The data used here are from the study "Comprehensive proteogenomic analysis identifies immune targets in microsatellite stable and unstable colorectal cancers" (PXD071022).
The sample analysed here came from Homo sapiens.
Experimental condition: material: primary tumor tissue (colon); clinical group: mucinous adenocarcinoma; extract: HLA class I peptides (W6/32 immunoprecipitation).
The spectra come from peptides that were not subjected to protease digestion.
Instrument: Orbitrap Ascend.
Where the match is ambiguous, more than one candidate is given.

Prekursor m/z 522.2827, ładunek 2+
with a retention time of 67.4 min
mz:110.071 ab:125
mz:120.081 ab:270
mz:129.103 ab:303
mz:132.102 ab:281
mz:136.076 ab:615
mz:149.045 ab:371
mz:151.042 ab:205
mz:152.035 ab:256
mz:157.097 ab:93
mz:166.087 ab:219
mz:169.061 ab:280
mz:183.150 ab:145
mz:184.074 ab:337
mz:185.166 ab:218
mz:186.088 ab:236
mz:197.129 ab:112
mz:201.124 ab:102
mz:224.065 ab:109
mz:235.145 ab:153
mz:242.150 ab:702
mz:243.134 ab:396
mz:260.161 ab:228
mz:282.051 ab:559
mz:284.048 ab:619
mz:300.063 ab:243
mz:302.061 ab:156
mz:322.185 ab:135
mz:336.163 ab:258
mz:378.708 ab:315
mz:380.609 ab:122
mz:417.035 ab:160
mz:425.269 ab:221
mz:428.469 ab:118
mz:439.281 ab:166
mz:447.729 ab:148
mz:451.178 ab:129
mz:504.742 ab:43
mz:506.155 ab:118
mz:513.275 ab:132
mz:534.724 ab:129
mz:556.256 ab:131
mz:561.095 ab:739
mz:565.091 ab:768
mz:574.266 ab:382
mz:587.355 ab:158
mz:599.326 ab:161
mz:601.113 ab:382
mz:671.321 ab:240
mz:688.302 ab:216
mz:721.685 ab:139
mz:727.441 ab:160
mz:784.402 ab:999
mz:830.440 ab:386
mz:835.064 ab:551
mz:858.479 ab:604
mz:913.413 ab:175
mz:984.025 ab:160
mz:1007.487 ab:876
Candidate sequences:
#1 GQMKEPIQL	high
Error: +2.6 ppm; Bonds covered: 6 of 8; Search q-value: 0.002; Source protein: Caspase recruitment domain-containing protein 8 (CARD8, Q9Y2G2); Location: 408-416; Order taken from the database: G1-Q2, K4-E5
Peak labels:
132.10	y1
169.06	b2-NH3
186.09	b2
242.15	y2-H2O
243.13	y2-NH3
260.16	y2
336.16	b6++
447.73	b8-H2O++
513.28	precursor-H2O++
556.26	b5-H2O
574.27	b5
671.32	b6
727.44	y6
784.40	b7
858.48	y7